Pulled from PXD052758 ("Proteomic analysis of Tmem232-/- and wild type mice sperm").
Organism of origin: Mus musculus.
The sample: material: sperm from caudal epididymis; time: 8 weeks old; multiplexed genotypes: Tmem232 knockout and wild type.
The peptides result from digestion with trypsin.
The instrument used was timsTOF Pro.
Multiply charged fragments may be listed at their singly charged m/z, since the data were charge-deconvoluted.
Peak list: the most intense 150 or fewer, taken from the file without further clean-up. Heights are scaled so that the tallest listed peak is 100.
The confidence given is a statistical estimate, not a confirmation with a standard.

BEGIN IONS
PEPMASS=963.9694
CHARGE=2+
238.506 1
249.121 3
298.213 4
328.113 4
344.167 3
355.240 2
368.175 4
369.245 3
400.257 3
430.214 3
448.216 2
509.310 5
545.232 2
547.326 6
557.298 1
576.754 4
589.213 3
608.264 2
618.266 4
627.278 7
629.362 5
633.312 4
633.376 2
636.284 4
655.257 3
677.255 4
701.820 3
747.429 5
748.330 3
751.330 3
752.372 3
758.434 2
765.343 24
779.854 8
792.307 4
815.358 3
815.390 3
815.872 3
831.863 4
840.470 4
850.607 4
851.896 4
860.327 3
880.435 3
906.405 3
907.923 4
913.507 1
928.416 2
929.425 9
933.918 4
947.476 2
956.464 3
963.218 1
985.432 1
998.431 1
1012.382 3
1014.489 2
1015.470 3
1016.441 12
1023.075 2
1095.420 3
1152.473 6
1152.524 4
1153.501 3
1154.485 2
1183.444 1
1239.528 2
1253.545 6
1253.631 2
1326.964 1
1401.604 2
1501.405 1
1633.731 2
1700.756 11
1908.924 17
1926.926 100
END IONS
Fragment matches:
  298.21 b(3)
  344.17 y(2)-NH3
  369.25 b(4)
  509.31 b(6)-H2O
  576.75 y(8)++
  618.27 y(9)-H2O++
  627.28 y(9)++
  748.33 y(5)-NH3
  751.33 y(11)++
  765.34 y(5)
  779.85 y(12)++
  815.36 y(13)++
  928.42 y(6)
  998.43 y(7)-NH3
  1152.52 y(8)
  1253.55 y(9)
  1700.76 y(14)
  1926.93 prec
Rank 1: LLAAGTFTHSYPFC[Carbamidomethyl]WR - confident, 99%
Molecular formula: C91H127N23O22S | Intensity explained: 50% | Bond coverage: 8 of 15 | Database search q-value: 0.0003 | From protein: Isoleucine--tRNA ligase, cytoplasmic (Iars1, Q8BU30) | Position in protein: 387-402 | Taxon: Mus musculus | Measured neutral mass: 1925.924 Da | Order not shown by the fragments: T6-F7, H9-S10, P12-R16